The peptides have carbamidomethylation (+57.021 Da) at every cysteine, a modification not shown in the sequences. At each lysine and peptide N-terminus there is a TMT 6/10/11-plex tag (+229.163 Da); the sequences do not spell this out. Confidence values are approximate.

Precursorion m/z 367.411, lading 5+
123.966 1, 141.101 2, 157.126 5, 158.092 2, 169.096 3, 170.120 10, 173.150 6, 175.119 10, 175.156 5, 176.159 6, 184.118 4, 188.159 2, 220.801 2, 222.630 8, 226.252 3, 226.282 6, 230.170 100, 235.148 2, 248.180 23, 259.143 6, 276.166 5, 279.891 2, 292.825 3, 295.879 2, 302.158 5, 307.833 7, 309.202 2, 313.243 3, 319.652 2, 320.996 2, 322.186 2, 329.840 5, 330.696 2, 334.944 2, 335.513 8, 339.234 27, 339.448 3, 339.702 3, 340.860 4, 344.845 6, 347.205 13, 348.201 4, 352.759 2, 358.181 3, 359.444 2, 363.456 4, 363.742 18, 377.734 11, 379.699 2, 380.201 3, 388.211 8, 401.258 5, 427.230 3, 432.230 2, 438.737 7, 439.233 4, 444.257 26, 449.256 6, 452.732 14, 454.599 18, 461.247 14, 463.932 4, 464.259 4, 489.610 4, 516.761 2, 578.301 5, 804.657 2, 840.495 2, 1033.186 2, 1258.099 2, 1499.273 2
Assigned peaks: y1 +R = 175.12, y2 +T = 276.17, y3 +A = 347.21, y4 +P = 444.26, y4 2+ = 222.63, y5 2+ +K = 401.26, y10 3+ = 489.61, b1 2+ +H = 184.12, b3 2+ +HR = 330.70, b3 3+ = 220.80, b4 2+ +D = 388.21, b4 3+ = 259.14, b5 2+ +E = 452.73, b5 3+ = 302.16, b6 2+ +Q = 516.76, b6 3+ = 344.85, b7 3+ +K = 463.93, y1-NH3 = 158.09, y4-NH3 = 427.23, b3-NH3 2+ = 322.19, b4-NH3 2+ = 379.70, a1 = 339.23, tag ion = 230.17
Peptide: HHRDEQKPATR, almost certain, 99%
PTMs: only the fixed ones
Calculated mass: 1832.0171 Da
Matched intensity: 52%
Backbone bonds with an ion: 9 of 10
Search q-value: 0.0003
Organism: Homo sapiens
Neutral mass: 1832.019 Da
Residues the ladder does not order: H2-R3

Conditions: The biological source of the sample is Homo sapiens. Sample details: strain: SaOS-2; material: osteosarcoma cells; tmt mix: MST4 overexpression and empty vector control, three replicates each. The sample was digested using trypsin. The measurements used Orbitrap Fusion as the mass spectrometer and HCD for fragmentation.